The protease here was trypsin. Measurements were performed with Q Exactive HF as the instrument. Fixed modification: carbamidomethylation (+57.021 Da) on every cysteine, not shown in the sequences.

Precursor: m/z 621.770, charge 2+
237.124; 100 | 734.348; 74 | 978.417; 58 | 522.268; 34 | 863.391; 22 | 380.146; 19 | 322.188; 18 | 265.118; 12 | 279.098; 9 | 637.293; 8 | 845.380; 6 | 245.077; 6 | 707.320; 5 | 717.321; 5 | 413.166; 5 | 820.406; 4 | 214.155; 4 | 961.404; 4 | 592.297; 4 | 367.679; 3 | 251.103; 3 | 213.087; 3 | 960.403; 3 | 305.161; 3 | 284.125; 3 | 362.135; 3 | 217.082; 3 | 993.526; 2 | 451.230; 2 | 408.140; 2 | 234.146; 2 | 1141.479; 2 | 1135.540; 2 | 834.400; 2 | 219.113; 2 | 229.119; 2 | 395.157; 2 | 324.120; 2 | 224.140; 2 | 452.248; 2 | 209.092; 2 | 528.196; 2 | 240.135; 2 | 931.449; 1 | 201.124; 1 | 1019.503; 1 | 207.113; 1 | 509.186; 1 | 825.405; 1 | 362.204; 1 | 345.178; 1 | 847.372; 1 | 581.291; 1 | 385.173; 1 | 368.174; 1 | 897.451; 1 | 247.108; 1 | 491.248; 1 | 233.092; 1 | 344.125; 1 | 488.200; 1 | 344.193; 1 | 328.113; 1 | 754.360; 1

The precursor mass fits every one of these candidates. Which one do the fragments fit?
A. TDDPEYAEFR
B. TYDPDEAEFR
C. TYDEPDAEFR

Answer: C

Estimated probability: 0.99
Explained peaks: 237.124 is a2 | 734.348 is y6 | 978.417 is y8 | 522.268 is y4 | 863.391 is y7 | 380.146 is b3 | 322.188 is y2 | 265.118 is b2 | 279.098 is int YD | 637.293 is y5 | 845.380 is y7-H2O | 245.077 is int DE | 717.321 is y6-NH3 | 413.166 is int EPDA | 961.404 is y8-H2O iso1 | 367.679 is y6²⁺ | 251.103 is int YD-CO | 213.087 is int PD | 960.403 is y8-H2O | 305.161 is y2-NH3 | 284.125 is int PDA | 362.135 is b3-H2O | 217.082 is int DE-CO | 451.230 is y3 | 408.140 is int YDE | 1141.479 is y9 | 509.186 is b4 | 247.108 is b2-H2O
Probably co-isolated: QLLDEKDAQLDTEQSK (3+, m/z 620.98): 234.146 is y2 | 362.204 is y3 | 491.248 is y4 | 592.297 is y5 | 707.320 is y6 | 820.406 is y7 | 1019.503 is y9